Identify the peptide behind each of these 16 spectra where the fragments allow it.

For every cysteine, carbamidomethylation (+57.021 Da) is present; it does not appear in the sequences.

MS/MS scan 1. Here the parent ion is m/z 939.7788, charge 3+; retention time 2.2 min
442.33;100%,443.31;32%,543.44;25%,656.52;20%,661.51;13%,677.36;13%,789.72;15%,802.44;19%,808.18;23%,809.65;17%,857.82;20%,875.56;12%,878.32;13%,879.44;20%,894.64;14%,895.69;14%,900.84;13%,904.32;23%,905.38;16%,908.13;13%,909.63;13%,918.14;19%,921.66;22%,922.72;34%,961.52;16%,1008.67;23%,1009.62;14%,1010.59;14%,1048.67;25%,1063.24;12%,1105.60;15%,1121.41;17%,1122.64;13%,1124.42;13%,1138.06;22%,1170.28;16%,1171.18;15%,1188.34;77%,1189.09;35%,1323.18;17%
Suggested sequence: AEIFSLFAENN[Deamidated]MELTDSTM[Oxidation]LTPGLR
Reliability: less likely
Other possibilities: AEIFSLFAENN[Deamidated]MELTDSTM[Oxidation]LTPGIR [less likely]; AEIFSLFAEN[Deamidated]NMELTDSTM[Oxidation]LTPGLR [less likely]; AEIFSLFAENN[Deamidated]M[Oxidation]ELTDSTMLTPGLR [less likely]
Fragment matches for the first candidate: y(4) = 442.33, b(21)(2+) = 1188.34, y(4) 13C = 443.31, y(5) = 543.44, b(9) = 1008.67, y(8) = 904.32, b(20)(2+) = 1138.06, b(8) = 879.44, y(6) = 656.52, y(21)-18(2+) = 1170.28, y(8) 13C = 905.38, b(10)-17 = 1105.60, b(9) 13C = 1009.62

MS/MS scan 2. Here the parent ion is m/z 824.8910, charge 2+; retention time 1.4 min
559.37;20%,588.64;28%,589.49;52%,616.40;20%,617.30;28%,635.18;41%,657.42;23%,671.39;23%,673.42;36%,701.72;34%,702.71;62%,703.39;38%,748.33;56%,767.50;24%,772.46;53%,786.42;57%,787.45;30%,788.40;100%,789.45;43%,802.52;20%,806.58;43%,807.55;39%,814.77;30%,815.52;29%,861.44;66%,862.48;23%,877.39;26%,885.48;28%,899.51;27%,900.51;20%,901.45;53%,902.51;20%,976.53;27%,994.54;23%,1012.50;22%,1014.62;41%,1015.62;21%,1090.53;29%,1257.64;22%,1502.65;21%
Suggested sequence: DEFGGELIDGGPW[Oxidation]LK
Reliability: about even
Other possibilities: DEFGGELIDGGP[Oxidation]WLK [less likely]
Fragment matches for the first candidate: y(7) = 788.40, b(8) = 861.44, b(7) = 748.33, y(8) = 901.45, y(7) 13C = 789.45, b(6) = 635.18, y(9) = 1014.62, y(6) = 673.42, b(11) = 1090.53, b(6)-18 = 617.30, b(9) = 976.53, y(14)(2+) = 767.50, b(8) 13C = 862.48, y(12) = 1257.64, b(14) = 1502.65, y(9) 13C = 1015.62, y(5) = 616.40, y(8) 13C = 902.51, y(4) = 559.37

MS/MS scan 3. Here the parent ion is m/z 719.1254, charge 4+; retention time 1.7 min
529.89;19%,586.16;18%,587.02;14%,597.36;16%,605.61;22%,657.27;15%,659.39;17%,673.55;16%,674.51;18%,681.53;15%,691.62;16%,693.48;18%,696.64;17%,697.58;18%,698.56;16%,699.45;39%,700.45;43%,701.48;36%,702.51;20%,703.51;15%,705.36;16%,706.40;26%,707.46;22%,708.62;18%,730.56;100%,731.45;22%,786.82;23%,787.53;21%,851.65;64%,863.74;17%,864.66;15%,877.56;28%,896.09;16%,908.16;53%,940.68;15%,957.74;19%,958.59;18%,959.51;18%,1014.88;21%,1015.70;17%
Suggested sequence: ELPEDIYVVIEIPANADPIKYEVDK isolated at M+1
Reliability: highly likely
Elemental formula: C132H206N28O43; Calculated monoisotopic mass: 2871.4794 Da
Fragment matches: y(13)(2+) = 730.56, y(15)(2+) = 851.65, y(16)(2+) = 908.16, y(14)(2+) = 786.82, y(17)(2+) = 957.74

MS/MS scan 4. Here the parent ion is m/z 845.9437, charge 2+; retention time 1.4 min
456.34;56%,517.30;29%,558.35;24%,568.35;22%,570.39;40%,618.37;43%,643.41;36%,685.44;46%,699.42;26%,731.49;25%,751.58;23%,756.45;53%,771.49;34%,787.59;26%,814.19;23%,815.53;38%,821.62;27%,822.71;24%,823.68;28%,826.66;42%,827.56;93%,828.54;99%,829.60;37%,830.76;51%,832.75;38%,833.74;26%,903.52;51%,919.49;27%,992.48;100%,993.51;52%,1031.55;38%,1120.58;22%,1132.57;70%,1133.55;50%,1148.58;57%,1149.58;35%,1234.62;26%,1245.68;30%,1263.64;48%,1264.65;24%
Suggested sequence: none found

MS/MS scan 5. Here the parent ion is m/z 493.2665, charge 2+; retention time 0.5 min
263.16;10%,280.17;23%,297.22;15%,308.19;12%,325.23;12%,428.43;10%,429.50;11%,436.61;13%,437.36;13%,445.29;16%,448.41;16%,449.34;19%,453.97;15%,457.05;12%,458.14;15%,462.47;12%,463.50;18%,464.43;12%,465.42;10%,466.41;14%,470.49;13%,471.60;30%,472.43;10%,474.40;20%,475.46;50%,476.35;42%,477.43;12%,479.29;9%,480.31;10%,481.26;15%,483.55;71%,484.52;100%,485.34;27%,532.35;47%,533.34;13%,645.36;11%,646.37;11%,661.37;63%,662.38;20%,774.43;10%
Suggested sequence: [Delta:H(2)C(2)]-QGIESAVQK
Reliability: more likely than not
Fragment matches: prec-18(2+) = 484.52, y(6) = 661.37, y(5) = 532.35, y(6) 13C = 662.38, y(4) = 445.29, a(3) = 297.22, y(5) 13C = 533.34, b(3) = 325.23, b(3)-17 = 308.19, y(7) = 774.43

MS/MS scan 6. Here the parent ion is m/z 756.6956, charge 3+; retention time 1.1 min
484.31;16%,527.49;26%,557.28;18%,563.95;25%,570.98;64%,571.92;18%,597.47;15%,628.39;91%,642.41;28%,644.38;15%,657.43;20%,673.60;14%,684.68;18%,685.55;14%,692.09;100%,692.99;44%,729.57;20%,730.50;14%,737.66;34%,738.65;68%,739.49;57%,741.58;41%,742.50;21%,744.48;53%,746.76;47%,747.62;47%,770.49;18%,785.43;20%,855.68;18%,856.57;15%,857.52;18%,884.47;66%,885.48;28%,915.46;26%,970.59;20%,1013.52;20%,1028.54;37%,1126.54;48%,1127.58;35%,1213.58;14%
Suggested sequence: AEEAGVDLVEISP[Oxidation]NAEPPVCR
Reliability: less likely
Other possibilities: AEEAGVDLVEISPNAEP[Oxidation]PVCR [less likely]; AEEAGVDLVEISPNAEPP[Oxidation]VCR [less likely]
Fragment matches for the first candidate: y(5) = 628.39, b(9) = 884.47, b(11) = 1126.54, b(15)-18(2+) = 747.62, b(11) 13C = 1127.58, b(9) 13C = 885.48, b(11)(2+) = 563.95, b(10) = 1013.52, b(8) = 785.43, b(6) = 557.28, b(12) = 1213.58

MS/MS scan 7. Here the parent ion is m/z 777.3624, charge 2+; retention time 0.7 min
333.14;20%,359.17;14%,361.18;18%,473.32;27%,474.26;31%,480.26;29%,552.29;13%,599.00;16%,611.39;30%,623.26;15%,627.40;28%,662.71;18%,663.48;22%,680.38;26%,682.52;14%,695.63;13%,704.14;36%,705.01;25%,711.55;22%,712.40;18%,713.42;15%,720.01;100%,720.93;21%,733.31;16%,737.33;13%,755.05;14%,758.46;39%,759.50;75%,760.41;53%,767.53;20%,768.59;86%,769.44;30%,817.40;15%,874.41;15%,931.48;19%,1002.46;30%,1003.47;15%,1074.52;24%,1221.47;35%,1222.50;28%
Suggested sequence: N[Deamidated]NAGGHANHSLFWK
Reliability: highly likely
Other possibilities: NN[Deamidated]AGGHANHSLFWK [less likely]
Elemental formula: C69H96N22O20; Calculated monoisotopic mass: 1552.7171 Da
Fragment matches for the first candidate: y(13)(2+) = 720.01, prec-18(2+) = 768.59, b(12) = 1221.47, y(8) = 1002.46, b(12)(2+) = 611.39, y(3) = 480.26, y(11)(2+) = 627.40, b(12) 13C = 1222.50, y(5) = 680.38, b(11) = 1074.52, y(2) = 333.14, y(7) = 931.48, y(10)(2+) = 599.00, y(8) 13C = 1003.47, y(6) = 817.40, b(9) = 874.41, b(7) = 623.26, b(8) = 737.33, b(6) = 552.29

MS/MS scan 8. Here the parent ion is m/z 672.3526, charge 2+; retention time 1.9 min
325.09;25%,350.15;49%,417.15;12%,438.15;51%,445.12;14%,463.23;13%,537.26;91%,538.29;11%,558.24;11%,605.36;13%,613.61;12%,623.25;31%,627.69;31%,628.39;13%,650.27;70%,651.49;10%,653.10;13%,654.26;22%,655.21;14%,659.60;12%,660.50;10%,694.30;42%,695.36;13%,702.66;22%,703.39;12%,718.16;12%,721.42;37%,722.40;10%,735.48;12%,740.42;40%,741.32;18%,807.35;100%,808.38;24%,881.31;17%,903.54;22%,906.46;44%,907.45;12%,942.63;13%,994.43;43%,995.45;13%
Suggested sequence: GD[Dehydrated]LGLVIACLPYA
Reliability: highly likely
Elemental formula: C62H98N14O17S; Calculated monoisotopic mass: 1342.6955 Da
Fragment matches: y(7) = 807.35, b(6) = 537.26, b(7) = 650.27, b(5) = 438.15, y(3) = 350.15, y(8) = 906.46, b(10) = 994.43, y(6) = 694.30, b(8) = 721.42, y(5) = 623.25, b(4) = 325.09, y(7) 13C = 808.38, b(9) = 881.31, y(4)-18 = 445.12, y(4) = 463.23, y(6) 13C = 695.36, b(10) 13C = 995.45, b(8)-18 = 703.39, y(8) 13C = 907.45, b(6) 13C = 538.29, b(8) 13C = 722.40

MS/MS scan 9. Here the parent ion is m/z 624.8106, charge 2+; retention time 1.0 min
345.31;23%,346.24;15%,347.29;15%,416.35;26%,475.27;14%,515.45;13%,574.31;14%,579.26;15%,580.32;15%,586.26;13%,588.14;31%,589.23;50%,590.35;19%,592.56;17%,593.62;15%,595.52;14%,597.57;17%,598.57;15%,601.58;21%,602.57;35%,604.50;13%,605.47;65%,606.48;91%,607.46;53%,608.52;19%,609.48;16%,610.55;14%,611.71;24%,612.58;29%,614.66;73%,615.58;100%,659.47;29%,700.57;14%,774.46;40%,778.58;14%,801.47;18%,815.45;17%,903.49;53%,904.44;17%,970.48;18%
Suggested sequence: [Acetyl]-FGVEDGSVAGLR
Reliability: more likely than not
Fragment matches: prec-18(2+) = 615.58, y(9) = 903.49, y(8) = 774.46, y(6) = 602.57, y(7) = 659.47, y(4) = 416.35, y(3) = 345.31, b(5) = 590.35, b(8)-18 = 815.45, b(3) = 346.24, b(4) = 475.27, y(5) = 515.45

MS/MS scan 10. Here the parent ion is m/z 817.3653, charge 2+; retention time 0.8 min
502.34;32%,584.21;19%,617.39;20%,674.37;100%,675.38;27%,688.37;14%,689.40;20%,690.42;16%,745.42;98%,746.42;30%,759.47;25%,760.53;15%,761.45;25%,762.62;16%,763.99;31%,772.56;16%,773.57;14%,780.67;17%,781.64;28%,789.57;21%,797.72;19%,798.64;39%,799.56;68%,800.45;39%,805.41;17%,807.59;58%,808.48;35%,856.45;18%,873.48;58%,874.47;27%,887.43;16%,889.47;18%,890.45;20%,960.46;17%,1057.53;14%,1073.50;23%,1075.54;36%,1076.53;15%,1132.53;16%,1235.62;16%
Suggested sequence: IGDLCW[Oxidation]QAGDQQAR
Reliability: more likely than not
Fragment matches: y(6) = 674.37, y(7) = 745.42, y(8) = 873.48, y(9) = 1075.54, y(4) = 502.34, y(7) 13C = 746.42, y(6) 13C = 675.38, y(8) 13C = 874.47, b(6) = 761.45, y(5) = 617.39, b(7) = 889.47, y(8)-17 = 856.45, b(8) = 960.46, y(10) = 1235.62, b(6) 13C = 762.62, b(10) = 1132.53, y(9) 13C = 1076.53, y(9)-18 = 1057.53

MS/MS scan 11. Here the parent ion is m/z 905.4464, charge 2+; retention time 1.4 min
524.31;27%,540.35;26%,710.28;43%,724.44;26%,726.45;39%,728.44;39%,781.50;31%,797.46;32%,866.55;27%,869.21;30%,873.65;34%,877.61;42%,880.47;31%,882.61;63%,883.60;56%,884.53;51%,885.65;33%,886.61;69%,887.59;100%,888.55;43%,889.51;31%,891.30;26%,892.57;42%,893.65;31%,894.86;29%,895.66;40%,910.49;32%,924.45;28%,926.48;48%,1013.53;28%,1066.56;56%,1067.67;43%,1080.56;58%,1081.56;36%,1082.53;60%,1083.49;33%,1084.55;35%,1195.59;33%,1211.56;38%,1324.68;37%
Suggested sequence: GEEGILEGVEASITTFR isolated at M+2
Reliability: about even
Fragment matches: y(10) = 1080.56, prec-18(2+) = 895.66, b(7) = 728.44, y(10) 13C = 1081.56, b(11) = 1084.55, b(10) = 1013.53, y(8) = 924.45, b(9)-18 = 866.55, y(4) = 524.31, y(6) = 724.44

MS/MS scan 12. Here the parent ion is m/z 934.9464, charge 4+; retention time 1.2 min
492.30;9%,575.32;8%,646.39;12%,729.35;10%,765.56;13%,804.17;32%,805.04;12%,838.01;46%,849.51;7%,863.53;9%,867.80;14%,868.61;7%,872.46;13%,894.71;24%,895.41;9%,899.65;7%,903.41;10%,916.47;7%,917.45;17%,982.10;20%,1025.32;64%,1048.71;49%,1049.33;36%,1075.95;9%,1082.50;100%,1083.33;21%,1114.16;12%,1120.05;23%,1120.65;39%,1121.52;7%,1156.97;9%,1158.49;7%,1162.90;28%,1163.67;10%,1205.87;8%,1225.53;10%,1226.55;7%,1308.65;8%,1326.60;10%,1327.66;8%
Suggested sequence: SYQLTAEDFGLTPYHQDQLAGGTPEENRDILTR isolated at M+1
Reliability: about even
Other possibilities: SYQLTAEDFGLTPYHQDQLAGGTPEEN[Deamidated]RDILTR [less likely]; SYQLTAEDFGLTPYHQDQLAGGTPEENR[Deamidated]DILTR [less likely]
Fragment matches for the first candidate: y(29)(3+) = 1082.50, y(27)(3+) = 1025.32, y(22)(3+) = 838.01, y(21)(3+) = 804.17, y(31)(3+) = 1162.90, y(24)(3+) = 894.71, y(30)(3+) = 1120.05, y(26)(3+) = 982.10, b(16)-18(2+) = 917.45, b(6)-18 = 646.39, b(11) = 1225.53, y(13)(2+) = 729.35, b(12) = 1326.60, b(4) = 492.30, y(19)(2+) = 1075.95, b(12) 13C = 1327.66, y(21)(2+) = 1205.87, b(5)-18 = 575.32, b(12)-18 = 1308.65, b(11) 13C = 1226.55

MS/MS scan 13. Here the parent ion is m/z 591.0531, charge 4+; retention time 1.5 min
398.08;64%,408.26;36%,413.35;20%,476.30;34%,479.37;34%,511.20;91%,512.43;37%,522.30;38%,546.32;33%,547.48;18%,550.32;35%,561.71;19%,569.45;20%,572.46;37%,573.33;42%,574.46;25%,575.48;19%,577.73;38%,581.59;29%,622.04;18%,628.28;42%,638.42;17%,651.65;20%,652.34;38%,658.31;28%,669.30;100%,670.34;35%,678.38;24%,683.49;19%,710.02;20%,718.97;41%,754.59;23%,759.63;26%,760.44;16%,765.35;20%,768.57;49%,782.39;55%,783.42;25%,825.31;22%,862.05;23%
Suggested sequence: GHTLTQSQNDALVAVFQAAFNK isolated at M+1
Reliability: almost certain
Elemental formula: C104H162N30O33; Calculated monoisotopic mass: 2359.1921 Da
Fragment matches: b(15)(2+) or y(21)(3+) = 768.57, b(14)(2+) = 718.97, b(11)(2+) = 577.73, y(3) = 408.26, y(5) = 550.32, y(4) = 479.37, b(15)-18(2+) = 759.63, y(6) = 678.38, y(14)(2+) = 754.59, y(16)(2+) = 862.05, y(7) = 825.31, b(14)-18(2+) = 710.02, y(7)(2+) = 413.35, b(13)(2+) = 683.49, b(6) = 638.42

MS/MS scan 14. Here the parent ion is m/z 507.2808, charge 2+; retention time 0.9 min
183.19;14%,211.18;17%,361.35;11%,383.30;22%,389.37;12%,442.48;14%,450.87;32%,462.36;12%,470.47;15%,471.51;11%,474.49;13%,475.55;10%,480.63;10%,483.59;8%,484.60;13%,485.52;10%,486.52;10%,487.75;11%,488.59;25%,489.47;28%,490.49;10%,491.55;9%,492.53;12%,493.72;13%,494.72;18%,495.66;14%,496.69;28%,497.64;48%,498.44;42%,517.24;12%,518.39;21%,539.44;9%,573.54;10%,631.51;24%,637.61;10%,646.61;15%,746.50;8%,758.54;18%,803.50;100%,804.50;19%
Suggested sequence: [Delta:H(2)C(2)]-LAGDLETLR
Reliability: more likely than not
Fragment matches: y(7) = 803.50, y(5) = 631.51, b(4) = 383.30, y(4) = 518.39, y(7) 13C = 804.50, b(2) = 211.18, a(2) = 183.19, y(3) = 389.37, y(6) = 746.50

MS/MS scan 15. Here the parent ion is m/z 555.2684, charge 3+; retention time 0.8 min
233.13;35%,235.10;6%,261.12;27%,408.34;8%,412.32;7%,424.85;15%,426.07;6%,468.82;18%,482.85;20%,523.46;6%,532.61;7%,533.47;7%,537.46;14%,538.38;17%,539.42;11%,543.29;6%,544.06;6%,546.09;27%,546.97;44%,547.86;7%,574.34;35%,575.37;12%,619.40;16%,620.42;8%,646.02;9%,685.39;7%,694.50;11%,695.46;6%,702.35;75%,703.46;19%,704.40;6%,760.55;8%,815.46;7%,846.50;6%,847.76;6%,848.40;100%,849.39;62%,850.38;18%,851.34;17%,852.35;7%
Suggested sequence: FAS[Dehydrated]HGGYM[Oxidation]LQGQELK
Reliability: less likely
Fragment matches: b(7) or y(6) = 702.35, y(5) = 574.34, b(10)(2+) = 546.09, y(13)(3+) = 482.85, y(5) 13C = 575.37, y(7)(2+) = 408.34, y(7) = 815.46, y(6)-17 = 685.39

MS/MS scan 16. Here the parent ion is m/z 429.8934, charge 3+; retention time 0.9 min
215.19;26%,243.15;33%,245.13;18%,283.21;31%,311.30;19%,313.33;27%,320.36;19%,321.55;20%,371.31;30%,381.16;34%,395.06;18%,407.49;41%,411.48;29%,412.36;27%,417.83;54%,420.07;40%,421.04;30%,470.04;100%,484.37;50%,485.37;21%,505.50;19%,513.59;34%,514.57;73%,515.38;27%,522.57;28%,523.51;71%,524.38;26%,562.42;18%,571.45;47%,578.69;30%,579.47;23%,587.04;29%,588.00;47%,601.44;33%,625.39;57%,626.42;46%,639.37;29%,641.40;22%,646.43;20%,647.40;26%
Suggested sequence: IEQLYP[Oxidation]FPHK
Reliability: about even
Other possibilities: IEQLYPFPH[Oxidation]K [less likely]; IEQLYPFP[Oxidation]HK [less likely]
Fragment matches for the first candidate: y(8)(2+) = 523.51, b(4) = 484.37, y(9)(2+) = 588.00, b(9)(2+) = 571.45, y(3) = 381.16, b(2) = 243.15, b(3) = 371.31, b(5) = 647.40, a(2) = 215.19, y(5) = 641.40, b(4) 13C = 485.37, y(5)(2+) = 321.55, b(9)-18(2+) = 562.42

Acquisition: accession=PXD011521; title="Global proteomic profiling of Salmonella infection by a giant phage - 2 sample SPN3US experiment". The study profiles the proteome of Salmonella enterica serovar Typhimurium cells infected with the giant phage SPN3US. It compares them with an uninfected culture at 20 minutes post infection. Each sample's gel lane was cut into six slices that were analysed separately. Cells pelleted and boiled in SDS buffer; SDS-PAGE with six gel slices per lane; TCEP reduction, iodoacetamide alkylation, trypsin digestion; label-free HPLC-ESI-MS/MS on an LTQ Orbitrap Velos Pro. The digesting enzyme was trypsin. Spectrometer: LTQ Orbitrap Velos. Expect fragment mass errors of up to 0.5 m/z.